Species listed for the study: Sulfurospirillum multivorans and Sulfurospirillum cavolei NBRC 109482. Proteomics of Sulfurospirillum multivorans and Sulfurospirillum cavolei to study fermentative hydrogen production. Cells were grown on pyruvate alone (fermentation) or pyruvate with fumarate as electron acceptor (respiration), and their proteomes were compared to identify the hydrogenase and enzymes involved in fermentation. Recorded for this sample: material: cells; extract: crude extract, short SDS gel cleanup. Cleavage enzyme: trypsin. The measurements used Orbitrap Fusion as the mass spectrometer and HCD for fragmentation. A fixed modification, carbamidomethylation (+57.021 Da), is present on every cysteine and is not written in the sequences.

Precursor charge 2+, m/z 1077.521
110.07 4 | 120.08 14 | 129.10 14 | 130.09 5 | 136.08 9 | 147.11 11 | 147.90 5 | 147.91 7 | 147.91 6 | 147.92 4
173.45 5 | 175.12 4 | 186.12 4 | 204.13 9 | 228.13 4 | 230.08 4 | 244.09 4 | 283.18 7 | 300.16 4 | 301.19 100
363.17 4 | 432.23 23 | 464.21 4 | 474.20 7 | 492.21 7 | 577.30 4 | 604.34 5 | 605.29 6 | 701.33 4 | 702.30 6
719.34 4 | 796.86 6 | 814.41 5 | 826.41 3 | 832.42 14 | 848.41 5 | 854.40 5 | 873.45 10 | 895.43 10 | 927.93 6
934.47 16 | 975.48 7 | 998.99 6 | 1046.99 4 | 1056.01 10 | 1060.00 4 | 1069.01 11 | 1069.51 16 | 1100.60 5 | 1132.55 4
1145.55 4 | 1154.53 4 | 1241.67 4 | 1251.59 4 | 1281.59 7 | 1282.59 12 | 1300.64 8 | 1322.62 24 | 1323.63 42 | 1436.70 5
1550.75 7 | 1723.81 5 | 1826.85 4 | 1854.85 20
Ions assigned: nothing assigned
Leading candidate: unidentified